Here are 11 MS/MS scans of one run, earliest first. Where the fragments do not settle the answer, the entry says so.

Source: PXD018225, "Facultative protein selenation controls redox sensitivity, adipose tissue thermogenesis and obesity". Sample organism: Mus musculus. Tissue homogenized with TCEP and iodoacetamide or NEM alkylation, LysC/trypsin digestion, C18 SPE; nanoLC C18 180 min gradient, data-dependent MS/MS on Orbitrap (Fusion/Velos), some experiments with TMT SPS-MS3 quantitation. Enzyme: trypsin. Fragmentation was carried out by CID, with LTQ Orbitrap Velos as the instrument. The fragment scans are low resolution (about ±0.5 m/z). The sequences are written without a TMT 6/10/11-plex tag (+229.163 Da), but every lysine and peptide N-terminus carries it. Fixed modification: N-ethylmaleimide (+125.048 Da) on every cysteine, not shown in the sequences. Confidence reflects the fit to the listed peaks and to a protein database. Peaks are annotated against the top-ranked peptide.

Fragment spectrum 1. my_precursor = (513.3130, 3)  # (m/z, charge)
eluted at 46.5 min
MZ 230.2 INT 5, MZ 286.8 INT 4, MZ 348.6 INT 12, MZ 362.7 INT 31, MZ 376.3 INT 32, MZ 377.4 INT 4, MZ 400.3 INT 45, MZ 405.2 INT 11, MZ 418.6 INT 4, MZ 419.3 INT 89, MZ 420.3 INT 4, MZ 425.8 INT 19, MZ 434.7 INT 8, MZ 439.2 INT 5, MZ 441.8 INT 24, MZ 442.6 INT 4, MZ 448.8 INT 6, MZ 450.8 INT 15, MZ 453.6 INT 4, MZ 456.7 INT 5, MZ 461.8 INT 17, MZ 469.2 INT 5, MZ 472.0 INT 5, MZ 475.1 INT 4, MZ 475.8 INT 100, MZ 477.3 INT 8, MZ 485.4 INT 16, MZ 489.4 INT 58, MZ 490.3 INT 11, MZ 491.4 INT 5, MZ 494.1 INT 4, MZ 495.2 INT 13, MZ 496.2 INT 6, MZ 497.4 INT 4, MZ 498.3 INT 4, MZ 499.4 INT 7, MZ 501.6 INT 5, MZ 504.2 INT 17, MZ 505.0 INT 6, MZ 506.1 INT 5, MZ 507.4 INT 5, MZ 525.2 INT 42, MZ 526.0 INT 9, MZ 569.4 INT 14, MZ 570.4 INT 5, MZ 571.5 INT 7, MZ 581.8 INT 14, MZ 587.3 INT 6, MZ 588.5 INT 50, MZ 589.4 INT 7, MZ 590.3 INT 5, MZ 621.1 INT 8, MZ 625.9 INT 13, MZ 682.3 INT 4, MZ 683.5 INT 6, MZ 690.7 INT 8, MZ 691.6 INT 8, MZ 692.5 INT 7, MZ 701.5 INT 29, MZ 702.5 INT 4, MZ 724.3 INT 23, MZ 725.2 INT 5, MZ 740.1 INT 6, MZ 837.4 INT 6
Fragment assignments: 475.8 b(5)^2+, 419.3 b(4)^2+, 489.4 y(2), 588.5 y(3), 525.2 b(6)^2+, 376.3 y(1), 362.7 b(3)^2+, 701.5 y(4), 724.3 b(3), 581.8 b(7)^2+, 490.3 y(2) iso1, 589.4 y(3) iso1, 837.4 b(4), 587.3 b(2), 725.2 b(3) iso1, 377.4 y(1) iso1, 702.5 y(4) iso1
Possible identities:
#1 ECHLLVLK | very strong

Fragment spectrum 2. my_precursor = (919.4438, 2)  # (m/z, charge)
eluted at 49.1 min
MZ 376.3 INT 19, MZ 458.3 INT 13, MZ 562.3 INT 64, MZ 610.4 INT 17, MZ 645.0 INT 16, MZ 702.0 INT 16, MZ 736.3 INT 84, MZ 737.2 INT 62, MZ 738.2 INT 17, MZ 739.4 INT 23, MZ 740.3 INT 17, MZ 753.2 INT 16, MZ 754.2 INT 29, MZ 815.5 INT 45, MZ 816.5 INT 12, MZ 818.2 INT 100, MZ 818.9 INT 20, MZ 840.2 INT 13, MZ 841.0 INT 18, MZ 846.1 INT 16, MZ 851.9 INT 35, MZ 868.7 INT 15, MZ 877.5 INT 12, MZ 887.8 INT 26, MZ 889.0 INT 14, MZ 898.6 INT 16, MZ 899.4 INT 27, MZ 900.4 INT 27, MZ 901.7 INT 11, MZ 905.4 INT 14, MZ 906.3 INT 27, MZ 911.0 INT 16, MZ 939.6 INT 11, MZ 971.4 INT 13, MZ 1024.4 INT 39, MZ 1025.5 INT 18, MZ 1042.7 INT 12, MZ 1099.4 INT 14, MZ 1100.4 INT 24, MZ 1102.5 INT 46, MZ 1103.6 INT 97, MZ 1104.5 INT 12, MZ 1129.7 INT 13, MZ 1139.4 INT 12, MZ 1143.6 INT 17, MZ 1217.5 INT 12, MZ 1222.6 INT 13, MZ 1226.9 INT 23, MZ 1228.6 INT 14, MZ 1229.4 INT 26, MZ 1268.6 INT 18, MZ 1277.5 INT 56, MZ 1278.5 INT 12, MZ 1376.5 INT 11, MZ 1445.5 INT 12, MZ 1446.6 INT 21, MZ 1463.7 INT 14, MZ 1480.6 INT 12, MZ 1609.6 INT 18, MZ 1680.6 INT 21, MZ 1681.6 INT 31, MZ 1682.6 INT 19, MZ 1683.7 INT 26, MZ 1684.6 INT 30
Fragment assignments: 736.3 b(3), 1102.5 y(7), 899.4 b(4), 739.4 y(4), 376.3 y(1), 610.4 y(3), 1228.6 b(7), 1099.4 b(6), 1217.5 y(8), 1445.5 y(9), 939.6 y(6)
Possible identities:
#1 YCDYAEEFSK | very strong

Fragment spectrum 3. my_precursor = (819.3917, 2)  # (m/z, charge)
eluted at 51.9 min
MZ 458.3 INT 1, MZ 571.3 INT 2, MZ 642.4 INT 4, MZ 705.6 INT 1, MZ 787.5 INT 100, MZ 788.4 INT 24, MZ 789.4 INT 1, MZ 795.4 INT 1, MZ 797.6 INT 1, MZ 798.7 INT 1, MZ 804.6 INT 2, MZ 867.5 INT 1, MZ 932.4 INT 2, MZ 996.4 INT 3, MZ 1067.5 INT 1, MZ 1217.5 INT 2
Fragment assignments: 642.4 b(3), 996.4 y(8), 571.3 b(2), 458.3 b(1)
Possible identities:
#1 CLAPMMSEVM(+15.99)R | weak
#2 CLAPM(+15.99)MSEVMR | very weak
#3 CLAPMM(+15.99)SEVMR | very weak

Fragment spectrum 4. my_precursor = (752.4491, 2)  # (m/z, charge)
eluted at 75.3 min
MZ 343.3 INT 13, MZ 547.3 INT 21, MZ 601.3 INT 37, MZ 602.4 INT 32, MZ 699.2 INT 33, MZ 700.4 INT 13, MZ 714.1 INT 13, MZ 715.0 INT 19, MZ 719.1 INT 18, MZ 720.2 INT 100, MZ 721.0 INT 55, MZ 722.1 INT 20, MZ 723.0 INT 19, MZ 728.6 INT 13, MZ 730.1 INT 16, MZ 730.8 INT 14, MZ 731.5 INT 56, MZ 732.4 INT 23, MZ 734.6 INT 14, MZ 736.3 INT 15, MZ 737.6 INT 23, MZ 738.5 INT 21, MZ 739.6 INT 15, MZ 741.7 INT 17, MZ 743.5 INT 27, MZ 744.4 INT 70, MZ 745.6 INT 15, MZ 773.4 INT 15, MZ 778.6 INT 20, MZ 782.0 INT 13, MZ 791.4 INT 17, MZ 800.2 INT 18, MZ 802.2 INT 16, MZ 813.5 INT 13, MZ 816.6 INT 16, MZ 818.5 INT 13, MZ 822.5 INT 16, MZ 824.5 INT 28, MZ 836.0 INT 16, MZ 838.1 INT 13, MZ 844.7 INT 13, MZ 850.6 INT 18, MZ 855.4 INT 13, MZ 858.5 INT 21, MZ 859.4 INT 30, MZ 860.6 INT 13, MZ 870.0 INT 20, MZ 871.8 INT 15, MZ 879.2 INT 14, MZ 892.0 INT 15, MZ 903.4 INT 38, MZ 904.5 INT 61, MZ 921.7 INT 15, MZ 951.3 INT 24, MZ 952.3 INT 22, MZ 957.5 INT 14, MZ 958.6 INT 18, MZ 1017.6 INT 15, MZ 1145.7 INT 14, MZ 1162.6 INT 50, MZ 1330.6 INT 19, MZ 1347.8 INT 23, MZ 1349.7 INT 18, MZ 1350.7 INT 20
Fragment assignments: 744.4 precursor-NH3^2+, 903.4 b(7), 601.3 y(5), 743.5 precursor-H2O^2+, 858.5 y(8), 547.3 b(3), 957.5 y(9), 343.3 b(1)
Possible identities:
#1 LGFVSGLIQQGR | strong

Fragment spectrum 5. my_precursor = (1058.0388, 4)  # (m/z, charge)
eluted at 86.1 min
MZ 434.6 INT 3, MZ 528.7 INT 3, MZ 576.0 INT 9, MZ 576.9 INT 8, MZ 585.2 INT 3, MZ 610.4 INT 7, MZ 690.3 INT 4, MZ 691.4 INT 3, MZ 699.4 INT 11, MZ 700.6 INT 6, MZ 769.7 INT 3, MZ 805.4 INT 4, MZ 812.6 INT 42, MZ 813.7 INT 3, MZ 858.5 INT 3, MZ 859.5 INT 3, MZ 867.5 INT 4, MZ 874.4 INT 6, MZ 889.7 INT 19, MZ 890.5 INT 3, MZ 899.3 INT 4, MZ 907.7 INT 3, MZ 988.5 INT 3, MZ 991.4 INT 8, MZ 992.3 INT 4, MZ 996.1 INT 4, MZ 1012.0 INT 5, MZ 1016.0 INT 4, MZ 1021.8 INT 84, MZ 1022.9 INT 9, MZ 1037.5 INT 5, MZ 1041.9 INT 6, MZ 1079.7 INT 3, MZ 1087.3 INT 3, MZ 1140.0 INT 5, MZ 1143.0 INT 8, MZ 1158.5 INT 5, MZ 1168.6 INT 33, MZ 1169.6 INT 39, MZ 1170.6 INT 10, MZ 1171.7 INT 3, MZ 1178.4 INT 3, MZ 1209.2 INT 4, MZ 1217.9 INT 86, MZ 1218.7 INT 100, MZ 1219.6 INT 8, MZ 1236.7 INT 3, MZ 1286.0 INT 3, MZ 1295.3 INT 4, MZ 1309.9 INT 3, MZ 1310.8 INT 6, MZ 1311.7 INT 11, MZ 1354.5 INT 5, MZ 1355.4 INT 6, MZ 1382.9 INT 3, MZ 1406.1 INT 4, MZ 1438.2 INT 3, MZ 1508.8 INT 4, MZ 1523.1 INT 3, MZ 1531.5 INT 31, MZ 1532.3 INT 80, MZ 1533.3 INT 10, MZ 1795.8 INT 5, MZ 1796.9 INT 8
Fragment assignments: 1217.9 y(23)^2+, 812.6 y(23)^3+, 1168.6 b(10), 1531.5 y(28)^2+, 699.4 b(5), 576.0 b(10)-H2O^2+ or y(5)-NH3, 991.4 y(18)^2+, 1796.9 y(16), 1310.8 y(24)^2+, 700.6 b(5) iso1, 1355.4 y(12), 1037.5 b(9)-H2O, 1795.8 b(15), 805.4 y(7), 690.3 y(6), 867.5 b(7)
Possible identities:
#1 TEAPAPASTIPQESWPGPTTPSPTSRPPWAVDPAFAER | strong

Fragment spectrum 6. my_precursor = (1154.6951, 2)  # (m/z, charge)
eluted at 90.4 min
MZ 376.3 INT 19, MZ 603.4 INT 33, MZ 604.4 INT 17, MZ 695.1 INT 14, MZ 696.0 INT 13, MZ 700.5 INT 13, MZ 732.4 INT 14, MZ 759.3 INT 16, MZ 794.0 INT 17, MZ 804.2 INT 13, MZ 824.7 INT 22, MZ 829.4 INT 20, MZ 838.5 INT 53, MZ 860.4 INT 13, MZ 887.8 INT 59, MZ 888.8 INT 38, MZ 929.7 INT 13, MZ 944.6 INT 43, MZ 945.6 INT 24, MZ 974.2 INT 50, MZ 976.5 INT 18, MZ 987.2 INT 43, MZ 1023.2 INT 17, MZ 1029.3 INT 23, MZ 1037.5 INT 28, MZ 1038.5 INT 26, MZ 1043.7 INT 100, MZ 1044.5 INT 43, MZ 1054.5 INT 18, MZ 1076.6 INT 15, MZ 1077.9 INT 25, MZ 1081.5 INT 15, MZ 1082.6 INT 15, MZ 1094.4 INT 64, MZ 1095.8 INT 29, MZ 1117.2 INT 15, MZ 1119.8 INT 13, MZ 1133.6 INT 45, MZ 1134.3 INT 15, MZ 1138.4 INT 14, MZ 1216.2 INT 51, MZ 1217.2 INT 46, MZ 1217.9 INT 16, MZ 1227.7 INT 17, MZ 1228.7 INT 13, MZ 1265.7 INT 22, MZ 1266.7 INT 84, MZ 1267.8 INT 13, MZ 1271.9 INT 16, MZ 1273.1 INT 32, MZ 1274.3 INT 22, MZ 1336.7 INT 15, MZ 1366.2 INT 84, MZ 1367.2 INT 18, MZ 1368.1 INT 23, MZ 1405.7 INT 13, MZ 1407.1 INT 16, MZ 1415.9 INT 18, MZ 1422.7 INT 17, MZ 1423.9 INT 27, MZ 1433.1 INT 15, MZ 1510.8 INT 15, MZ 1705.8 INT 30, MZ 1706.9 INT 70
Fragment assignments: 1043.7 b(5), 1044.5 b(5) iso1, 603.4 y(3), 1705.8 b(11), 1265.7 y(9), 376.3 y(1), 976.5 y(6)-H2O, 1227.7 b(7), 604.4 y(3) iso1, 1081.5 y(7), 1228.7 b(7) iso1, 700.5 b(2)
Possible identities:
#1 LKVEDALSYLDQVK | strong

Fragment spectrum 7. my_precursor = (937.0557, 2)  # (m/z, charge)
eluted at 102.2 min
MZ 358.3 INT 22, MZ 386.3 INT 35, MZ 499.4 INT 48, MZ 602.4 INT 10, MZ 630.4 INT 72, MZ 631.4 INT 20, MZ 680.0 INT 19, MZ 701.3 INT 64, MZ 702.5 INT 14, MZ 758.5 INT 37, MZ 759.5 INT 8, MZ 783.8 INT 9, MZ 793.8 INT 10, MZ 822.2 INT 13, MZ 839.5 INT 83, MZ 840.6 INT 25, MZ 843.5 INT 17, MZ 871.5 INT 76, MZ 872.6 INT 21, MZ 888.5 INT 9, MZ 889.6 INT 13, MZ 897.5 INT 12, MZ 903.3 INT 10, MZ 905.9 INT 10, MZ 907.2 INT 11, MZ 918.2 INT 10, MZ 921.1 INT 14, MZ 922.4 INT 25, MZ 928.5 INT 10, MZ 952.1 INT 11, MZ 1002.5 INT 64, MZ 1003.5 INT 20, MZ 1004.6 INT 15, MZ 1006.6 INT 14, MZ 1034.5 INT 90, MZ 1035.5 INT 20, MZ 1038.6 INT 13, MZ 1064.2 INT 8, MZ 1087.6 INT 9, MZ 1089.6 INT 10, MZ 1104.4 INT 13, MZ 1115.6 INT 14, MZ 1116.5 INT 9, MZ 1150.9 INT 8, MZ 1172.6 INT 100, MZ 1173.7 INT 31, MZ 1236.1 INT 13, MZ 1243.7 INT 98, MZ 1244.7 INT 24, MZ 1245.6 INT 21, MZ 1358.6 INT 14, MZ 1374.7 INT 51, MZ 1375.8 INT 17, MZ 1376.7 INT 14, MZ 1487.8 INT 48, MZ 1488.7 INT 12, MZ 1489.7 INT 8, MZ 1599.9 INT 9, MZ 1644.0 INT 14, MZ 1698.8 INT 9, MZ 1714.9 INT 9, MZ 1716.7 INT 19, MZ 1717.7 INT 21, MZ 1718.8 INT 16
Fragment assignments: 1172.6 y(10), 1243.7 y(11), 1034.5 b(8), 839.5 y(7), 871.5 b(7), 630.4 b(4), 1002.5 y(8), 701.3 b(5), 1374.7 y(12), 499.4 b(3), 1487.8 y(13), 758.5 b(6), 386.3 b(2), 1173.7 y(10) iso1, 840.6 y(7) iso1, 1244.7 y(11) iso1, 358.3 a(2), 872.6 b(7) iso1, 1003.5 y(8) iso1, 631.4 b(4) iso1, 1035.5 b(8) iso1, 1375.8 y(12) iso1, 843.5 a(7), 702.5 b(5) iso1, 1115.6 y(9), 1358.6 b(11), 1488.7 y(13) iso1, 602.4 a(4), 793.8 y(14)^2+, 1698.8 b(14), 1116.5 y(9) iso1, 1599.9 b(13), 759.5 b(6) iso1
Possible identities:
#1 GVLMAGLYPNLIQVR | very strong

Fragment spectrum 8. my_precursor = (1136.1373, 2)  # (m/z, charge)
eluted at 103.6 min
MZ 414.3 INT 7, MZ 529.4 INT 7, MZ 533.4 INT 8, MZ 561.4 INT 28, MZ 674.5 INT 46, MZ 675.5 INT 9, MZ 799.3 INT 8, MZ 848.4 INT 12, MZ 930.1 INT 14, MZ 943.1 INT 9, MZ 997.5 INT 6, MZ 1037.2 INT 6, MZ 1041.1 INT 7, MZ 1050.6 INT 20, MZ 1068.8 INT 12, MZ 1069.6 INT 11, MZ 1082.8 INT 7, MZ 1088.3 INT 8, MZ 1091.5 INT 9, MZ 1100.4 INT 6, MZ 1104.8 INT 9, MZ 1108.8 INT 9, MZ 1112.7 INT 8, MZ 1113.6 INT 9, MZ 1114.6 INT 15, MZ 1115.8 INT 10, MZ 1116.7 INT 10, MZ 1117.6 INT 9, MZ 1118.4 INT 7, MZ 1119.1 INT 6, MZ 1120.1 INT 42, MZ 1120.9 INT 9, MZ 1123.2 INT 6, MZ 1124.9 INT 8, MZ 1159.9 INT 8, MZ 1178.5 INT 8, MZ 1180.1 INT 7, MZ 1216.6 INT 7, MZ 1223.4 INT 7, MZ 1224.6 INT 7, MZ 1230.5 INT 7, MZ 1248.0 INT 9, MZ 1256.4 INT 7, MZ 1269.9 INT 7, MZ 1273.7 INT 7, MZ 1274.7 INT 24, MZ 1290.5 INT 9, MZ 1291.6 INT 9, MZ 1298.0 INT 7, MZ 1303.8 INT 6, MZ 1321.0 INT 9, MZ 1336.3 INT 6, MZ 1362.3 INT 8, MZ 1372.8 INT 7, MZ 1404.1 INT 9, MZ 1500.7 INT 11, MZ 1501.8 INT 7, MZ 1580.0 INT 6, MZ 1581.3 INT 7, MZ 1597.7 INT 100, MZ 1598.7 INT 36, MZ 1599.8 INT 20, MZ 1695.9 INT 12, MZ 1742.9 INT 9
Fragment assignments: 1597.7 y(14), 674.5 b(4), 1598.7 y(14) iso1, 561.4 b(3), 1274.7 y(11), 1500.7 y(13), 675.5 b(4) iso1, 1742.9 b(14), 533.4 a(3), 1501.8 y(13) iso1, 414.3 b(2), 529.4 y(4), 997.5 b(7)
Possible identities:
#1 LAFLPPEPTYTVLAPEQR | strong

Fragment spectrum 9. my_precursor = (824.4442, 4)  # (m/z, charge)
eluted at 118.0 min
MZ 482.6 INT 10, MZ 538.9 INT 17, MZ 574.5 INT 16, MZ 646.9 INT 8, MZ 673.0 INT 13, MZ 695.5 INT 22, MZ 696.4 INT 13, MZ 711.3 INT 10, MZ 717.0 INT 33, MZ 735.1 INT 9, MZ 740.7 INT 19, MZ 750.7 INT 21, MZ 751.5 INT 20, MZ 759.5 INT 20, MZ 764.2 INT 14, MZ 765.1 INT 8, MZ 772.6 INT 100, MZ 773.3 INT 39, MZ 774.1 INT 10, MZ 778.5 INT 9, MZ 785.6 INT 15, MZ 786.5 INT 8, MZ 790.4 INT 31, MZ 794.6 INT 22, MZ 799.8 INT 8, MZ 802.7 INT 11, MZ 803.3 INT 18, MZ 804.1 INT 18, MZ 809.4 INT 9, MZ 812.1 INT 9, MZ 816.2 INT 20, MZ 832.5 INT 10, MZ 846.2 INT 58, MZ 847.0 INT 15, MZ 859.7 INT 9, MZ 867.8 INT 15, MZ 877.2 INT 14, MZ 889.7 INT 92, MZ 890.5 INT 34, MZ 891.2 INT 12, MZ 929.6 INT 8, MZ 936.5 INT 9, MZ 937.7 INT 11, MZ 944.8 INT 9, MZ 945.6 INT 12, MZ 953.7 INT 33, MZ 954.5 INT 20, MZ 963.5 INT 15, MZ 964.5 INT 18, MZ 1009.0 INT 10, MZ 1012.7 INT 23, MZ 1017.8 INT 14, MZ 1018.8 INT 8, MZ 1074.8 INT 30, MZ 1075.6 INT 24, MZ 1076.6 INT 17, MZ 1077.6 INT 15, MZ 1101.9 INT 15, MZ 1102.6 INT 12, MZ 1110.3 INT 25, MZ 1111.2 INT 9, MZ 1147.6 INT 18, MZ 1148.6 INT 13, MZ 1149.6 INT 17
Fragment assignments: 772.6 y(11)^2+, 889.7 y(13)^2+, 846.2 y(12)^2+, 717.0 y(16)^3+, 953.7 y(14)^2+, 1074.8 y(16)^2+, 1110.3 y(17)^2+, 1147.6 b(8), 963.5 b(6), 1017.8 y(15)^2+, 1148.6 b(8) iso1, 832.5 b(5)
Possible identities:
#1 FLVENMLANQQSFPSEEIDLDRIK | very strong

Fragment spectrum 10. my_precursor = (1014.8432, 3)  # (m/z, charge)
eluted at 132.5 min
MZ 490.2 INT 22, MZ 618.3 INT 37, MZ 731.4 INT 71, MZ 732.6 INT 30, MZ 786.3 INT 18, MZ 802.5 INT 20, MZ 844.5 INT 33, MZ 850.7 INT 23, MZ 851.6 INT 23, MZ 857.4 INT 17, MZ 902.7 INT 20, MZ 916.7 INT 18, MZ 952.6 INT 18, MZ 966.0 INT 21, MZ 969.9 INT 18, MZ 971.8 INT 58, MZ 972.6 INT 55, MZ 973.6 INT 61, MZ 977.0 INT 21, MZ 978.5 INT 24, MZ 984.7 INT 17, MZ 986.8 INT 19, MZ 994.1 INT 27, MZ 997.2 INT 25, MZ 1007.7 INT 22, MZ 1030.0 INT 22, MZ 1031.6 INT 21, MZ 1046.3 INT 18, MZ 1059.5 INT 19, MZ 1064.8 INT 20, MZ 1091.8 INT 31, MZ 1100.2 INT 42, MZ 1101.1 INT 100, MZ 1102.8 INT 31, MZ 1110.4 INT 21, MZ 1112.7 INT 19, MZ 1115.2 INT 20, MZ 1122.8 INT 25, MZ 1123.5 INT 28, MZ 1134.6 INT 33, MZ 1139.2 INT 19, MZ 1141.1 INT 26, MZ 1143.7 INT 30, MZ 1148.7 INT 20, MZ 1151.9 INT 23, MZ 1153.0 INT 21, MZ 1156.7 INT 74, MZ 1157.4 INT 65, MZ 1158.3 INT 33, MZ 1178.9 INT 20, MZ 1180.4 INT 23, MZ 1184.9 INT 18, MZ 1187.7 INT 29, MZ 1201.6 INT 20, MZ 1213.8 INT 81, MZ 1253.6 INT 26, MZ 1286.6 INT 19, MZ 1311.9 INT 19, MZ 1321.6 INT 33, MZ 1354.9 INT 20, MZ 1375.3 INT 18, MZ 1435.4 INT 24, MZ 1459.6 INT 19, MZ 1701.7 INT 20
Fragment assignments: 1156.7 y(20)^2+ or b(18)^2+, 731.4 y(6) or b(4), 971.8 b(14)^2+, 1100.2 b(17)^2+, 618.3 y(5), 844.5 y(7), 850.7 b(12)^2+, 490.2 y(4), 1064.8 b(16)^2+, 802.5 b(5), 1286.6 y(22)^2+, 1311.9 b(21)-H2O^2+, 857.4 y(15)^2+
Possible identities:
#1 LQMEAGLCEEQLNQADALLQSDIR | strong

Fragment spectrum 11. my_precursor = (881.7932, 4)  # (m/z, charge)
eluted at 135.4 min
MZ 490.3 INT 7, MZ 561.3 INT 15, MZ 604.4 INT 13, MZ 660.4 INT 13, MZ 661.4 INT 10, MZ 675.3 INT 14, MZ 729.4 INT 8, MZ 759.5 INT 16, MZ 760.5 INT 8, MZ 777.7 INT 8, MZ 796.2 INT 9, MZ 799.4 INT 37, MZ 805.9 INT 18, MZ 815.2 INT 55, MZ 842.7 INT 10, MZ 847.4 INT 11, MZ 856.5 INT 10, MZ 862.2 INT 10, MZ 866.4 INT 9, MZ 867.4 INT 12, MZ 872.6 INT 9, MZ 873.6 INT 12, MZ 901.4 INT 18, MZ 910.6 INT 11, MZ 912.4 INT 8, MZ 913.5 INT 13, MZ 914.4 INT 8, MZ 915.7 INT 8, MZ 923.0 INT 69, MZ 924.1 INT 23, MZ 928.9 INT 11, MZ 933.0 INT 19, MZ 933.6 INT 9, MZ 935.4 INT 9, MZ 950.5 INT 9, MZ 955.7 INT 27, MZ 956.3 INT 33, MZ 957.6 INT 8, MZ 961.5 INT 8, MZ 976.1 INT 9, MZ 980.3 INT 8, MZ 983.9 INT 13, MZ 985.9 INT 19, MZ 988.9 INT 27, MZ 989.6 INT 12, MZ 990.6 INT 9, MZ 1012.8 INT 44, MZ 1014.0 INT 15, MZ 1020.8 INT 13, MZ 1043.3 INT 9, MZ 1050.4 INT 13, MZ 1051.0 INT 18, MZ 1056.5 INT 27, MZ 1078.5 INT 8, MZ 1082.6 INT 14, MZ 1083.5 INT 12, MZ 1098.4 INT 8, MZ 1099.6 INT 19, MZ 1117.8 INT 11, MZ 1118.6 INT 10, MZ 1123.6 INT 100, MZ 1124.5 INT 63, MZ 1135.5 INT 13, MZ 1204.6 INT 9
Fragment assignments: 923.0 b(19)^3+, 815.2 b(16)^3+, 1012.8 y(14)^2+, 799.4 b(11)^2+, 1099.6 b(7)-H2O, 759.5 y(5), 561.3 y(3), 1082.6 y(8), 660.4 y(4), 989.6 b(6), 1083.5 y(8) iso1, 872.6 y(6), 1043.3 b(15)^2+, 990.6 b(6) iso1, 1204.6 y(17)^2+, 760.5 y(5) iso1, 777.7 y(10)^2+, 729.4 b(4), 490.3 y(2)
Possible identities:
#1 EQLELFQNIRPLFINKPLIVVANK | very strong